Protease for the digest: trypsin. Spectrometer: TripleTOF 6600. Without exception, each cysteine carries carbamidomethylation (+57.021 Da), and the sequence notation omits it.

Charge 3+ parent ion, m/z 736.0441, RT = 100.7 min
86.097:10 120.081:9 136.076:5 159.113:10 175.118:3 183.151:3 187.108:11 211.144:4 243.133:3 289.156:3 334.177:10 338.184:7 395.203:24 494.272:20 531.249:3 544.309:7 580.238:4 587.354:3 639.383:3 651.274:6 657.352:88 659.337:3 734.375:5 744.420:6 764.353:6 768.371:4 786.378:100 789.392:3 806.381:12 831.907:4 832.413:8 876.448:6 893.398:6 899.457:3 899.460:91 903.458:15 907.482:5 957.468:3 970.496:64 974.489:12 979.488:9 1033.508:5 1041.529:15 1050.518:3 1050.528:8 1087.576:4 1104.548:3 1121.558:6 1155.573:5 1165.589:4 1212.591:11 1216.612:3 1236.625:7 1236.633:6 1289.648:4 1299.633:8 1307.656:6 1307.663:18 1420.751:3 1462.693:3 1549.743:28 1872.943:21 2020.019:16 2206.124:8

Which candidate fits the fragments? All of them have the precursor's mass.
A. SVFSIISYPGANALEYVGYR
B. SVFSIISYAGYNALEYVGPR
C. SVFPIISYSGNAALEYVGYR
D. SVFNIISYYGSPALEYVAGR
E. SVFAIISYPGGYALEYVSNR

SVFPIISYSGNAALEYVGYR (C).

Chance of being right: 99%
Ion assignments: 86.097 (immonium L/I) | 120.081 (immonium F) | 136.076 (immonium Y) | 159.113 (a2) | 175.118 (y1) | 183.151 (int PI-CO) | 187.108 (b2) | 211.144 (int PI) | 243.133 (int LE) | 334.177 (b3) | 338.184 (y2) | 395.203 (y3) | 494.272 (y4) | 544.309 (b5) | 639.383 (b6-H2O) | 744.420 (b7) | 768.371 (y6-H2O) | 786.378 (y6) | 831.907 (y15²⁺) | 899.460 (y7) | 907.482 (b8) | 970.496 (y8) | 1041.529 (y9) | 1155.573 (y10) | 1165.589 (b11) | 1212.591 (y11) | 1236.625 (b12) | 1289.648 (b13-H2O) | 1299.633 (y12) | 1307.663 (b13) | 1420.751 (b14) | 1462.693 (y13) | 1549.743 (y14) | 1872.943 (y17) | 2020.019 (y18) | 2206.124 (parent)